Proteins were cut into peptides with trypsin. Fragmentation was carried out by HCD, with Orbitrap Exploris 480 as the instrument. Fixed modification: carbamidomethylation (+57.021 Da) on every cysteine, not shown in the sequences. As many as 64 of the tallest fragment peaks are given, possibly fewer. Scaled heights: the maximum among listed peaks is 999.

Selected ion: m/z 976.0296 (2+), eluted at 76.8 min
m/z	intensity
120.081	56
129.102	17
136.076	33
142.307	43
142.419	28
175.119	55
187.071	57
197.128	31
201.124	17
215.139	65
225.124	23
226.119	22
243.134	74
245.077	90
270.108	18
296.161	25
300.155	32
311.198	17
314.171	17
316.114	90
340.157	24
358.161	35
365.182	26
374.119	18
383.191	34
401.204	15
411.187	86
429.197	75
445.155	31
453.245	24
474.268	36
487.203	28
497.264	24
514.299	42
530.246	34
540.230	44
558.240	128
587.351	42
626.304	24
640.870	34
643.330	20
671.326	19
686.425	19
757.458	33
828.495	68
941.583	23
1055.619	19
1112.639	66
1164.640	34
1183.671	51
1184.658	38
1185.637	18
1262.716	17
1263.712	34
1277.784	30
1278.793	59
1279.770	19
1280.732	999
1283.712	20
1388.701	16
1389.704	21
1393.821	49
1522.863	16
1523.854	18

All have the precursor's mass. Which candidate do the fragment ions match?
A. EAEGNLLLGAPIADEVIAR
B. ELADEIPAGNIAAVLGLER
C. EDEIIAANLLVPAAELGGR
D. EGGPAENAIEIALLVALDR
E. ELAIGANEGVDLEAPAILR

ELADEIPAGNIAAVLGLER, option B. The matched b and y ions number 2 for A, 19 for B, 7 for C, 4 for D and 3 for E.

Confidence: 0.99
Annotated peaks: y1 175.119; internal AD 187.071; a2 215.139; b2-H2O 225.124; internal PAG 226.119; b2 243.134; internal DE 245.077; b3-H2O 296.161; internal LAD 300.155; b3 314.171; internal ADE 316.114; internal DEI 358.161; a4 401.204; b4-H2O 411.187; b4 429.197; internal PAGNI 453.245; y4 474.268; a5 530.246; b5-H2O 540.230; b5 558.240; y5 587.351; y13 2+ 640.870; a6 643.330; b6 671.326; y6 686.425; y7 757.458; y8 828.495; y9 941.583; y10 1055.619; y11 1112.639; y12 1183.671; y13-H2O 1262.716; y13-NH3 1263.712; y13 1280.732; y14 1393.821; y15 1522.863; y15 M+1 1523.854